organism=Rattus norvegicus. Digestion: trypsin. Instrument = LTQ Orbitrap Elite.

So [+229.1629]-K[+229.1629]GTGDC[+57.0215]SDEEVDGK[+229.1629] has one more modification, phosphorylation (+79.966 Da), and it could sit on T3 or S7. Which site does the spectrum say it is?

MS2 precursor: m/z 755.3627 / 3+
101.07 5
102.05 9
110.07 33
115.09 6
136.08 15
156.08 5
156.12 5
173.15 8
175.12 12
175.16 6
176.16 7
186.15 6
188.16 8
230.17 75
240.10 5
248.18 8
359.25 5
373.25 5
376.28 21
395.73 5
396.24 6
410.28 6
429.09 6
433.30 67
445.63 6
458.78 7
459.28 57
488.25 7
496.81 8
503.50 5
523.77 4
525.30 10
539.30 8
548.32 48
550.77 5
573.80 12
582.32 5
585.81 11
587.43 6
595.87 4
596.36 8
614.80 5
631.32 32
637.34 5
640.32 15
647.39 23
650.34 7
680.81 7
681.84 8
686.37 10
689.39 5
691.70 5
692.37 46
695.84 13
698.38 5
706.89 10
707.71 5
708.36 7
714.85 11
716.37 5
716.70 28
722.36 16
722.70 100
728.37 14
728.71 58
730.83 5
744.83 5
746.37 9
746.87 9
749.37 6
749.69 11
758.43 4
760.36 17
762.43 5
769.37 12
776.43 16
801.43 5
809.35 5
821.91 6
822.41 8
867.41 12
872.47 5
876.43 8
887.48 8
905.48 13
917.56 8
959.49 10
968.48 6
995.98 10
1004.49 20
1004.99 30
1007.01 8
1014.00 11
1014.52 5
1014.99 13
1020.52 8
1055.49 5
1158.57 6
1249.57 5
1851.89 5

b5++ at 459.28, b6++ at 539.30 and b5 at 917.56 will fit S7 but will not fit T3. The modification is on S7: [+229.1629]-K[+229.1629]GTGDC[+57.0215]S[+79.9663]DEEVDGK[+229.1629].

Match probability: 0.99
What each peak is:
parent-H3PO4+++	722.70
tag ion	230.17
y2	433.30
b5++	459.28
y3	548.32
b8-H3PO4++	631.32
y4	647.39
y1	376.28
b10-H3PO4++	760.36
y5	776.43
b9-H3PO4++	695.84
y6	905.48
b12-H3PO4++	867.41
b7-H3PO4++	573.80
parent-NH3+++	749.69
imm E	102.05
b5	917.56
b6++	539.30
y6-H2O	887.48
y7	1020.52
parent-H2O+++	749.37
b1	587.43
b10++	809.35
b3++	373.25
y1-NH3	359.25
b9++	744.83
y9-H3PO4	1249.57
y5-H2O	758.43